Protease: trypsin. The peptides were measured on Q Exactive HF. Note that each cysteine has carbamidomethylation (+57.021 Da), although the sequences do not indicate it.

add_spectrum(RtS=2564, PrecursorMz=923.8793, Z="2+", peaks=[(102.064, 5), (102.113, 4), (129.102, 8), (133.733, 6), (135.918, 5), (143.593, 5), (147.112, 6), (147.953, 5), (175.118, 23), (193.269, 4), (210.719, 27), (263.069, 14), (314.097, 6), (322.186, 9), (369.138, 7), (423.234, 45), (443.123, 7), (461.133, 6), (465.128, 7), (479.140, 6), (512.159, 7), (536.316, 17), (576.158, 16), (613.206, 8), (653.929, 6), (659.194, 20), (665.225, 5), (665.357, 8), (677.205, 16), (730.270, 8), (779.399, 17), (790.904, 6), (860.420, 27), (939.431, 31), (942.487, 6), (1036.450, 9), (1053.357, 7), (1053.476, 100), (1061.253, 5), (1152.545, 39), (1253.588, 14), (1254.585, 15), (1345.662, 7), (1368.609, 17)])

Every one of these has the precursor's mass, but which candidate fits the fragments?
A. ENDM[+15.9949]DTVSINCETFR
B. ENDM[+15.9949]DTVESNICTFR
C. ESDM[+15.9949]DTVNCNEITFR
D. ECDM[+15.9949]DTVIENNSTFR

Answer C: ESDM[+15.9949]DTVNCNEITFR. Matched fragment ions of the b and y series: 4 for A, 3 for B, 12 for C and 3 for D.

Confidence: 99%
Peak assignments: y1 = 175.118, int. DM[+15.9949] = 263.069, b3-H2O = 314.097, y2 = 322.186, y3 = 423.234, b4-H2O = 461.133, int. SDM[+15.9949]D = 465.128, b4 = 479.140, y4 = 536.316, b5-H2O = 576.158, y5 = 665.357, b6-H2O = 677.205, y6 = 779.399, y7 = 939.431, y8-NH3 = 1036.450, y8 = 1053.476, y9 = 1152.545, y10 = 1253.588, y10 iso1 = 1254.585, y11 = 1368.609